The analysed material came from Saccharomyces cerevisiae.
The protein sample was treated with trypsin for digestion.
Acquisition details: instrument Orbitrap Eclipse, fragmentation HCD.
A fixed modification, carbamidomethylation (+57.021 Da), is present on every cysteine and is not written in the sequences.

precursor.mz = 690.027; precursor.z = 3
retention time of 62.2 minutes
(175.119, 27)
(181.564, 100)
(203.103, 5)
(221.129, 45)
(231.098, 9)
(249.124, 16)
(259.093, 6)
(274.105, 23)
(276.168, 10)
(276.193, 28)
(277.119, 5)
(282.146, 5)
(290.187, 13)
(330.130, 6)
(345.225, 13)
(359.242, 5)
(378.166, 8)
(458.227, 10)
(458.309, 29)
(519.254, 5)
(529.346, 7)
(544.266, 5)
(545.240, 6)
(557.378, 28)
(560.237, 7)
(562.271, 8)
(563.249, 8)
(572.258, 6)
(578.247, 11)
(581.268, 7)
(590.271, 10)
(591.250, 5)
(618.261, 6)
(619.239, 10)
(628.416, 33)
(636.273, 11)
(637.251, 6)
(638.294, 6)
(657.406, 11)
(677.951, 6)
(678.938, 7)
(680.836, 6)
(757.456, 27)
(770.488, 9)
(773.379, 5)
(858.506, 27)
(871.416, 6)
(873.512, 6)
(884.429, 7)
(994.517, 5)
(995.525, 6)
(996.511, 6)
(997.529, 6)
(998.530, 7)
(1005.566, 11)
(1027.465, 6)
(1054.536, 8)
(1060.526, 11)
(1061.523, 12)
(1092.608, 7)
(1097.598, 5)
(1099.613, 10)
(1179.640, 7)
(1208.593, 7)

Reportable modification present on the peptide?
Yes, the peptide has acetylation on K19.

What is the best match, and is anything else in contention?
TGDLAGTATTSSFTEAVIK[Acetyl]R
Confidence: 99%

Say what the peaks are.
* 175.119 = y1
* 274.105 = b3
* 345.225 = y2
* 378.166 = int(FTE)
* 458.227 = b5
* 458.309 = y3
* 557.378 = y4
* 628.416 = y5
* 757.456 = y6
* 858.506 = y7
* 871.416 = b10-H2O
* 1005.566 = y8
* 1092.608 = y9
* 1179.640 = y10

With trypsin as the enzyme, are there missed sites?
None were missed.

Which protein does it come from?
Isocitrate dehydrogenase [NAD] subunit 2, mitochondrial (IDH2, P28241), residues 349 to 368.

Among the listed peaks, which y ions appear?
y1, y2, y3, y4, y5, y6, y7, y8, y9 and y10.

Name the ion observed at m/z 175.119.
m/z: 175.119 | Ion: y1 | Description: the last residue (R), charge 1+